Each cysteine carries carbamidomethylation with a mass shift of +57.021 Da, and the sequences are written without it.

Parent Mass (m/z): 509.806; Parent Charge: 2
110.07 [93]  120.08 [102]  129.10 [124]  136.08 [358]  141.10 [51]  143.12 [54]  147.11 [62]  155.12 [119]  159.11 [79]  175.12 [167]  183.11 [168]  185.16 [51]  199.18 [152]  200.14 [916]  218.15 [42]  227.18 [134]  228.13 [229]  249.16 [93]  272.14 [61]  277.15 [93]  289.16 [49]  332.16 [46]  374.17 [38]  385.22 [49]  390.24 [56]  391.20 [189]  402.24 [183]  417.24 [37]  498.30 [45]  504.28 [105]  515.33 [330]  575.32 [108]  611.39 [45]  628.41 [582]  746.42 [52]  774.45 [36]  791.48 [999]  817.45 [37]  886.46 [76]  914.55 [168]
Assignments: 136.08 imm. Y, 175.12 y1, 199.18 LL-CO internal, 200.14 a2, 227.18 LL internal, 228.13 b2, 249.16 LY-CO internal, 272.14 y2-NH3, 277.15 LY internal, 289.16 y2, 374.17 b3-NH3, 385.22 y3-NH3, 390.24 LYL internal, 391.20 b3, 402.24 y3, 498.30 y4-NH3, 504.28 b4, 515.33 y4, 611.39 y5-NH3, 628.41 y5, 774.45 y6-NH3, 791.48 y6
Best candidate: NLYLLLNR - 99%
Theoretical neutral mass: 1017.5971 Da
Matched intensity: 77%
Bond coverage: 6 of 7
Source protein: Popeye domain-containing protein 2 (Popdc2, Q9ES82)
Protein positions: 218-225
Observed mass: 1017.597 Da

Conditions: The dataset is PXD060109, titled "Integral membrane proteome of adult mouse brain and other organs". This one is from Mus musculus. Sample details: genotype: wild type; material: heart; extract: integral membrane fraction (carbonate-extracted); time: adult. Digestion of the proteins employed trypsin.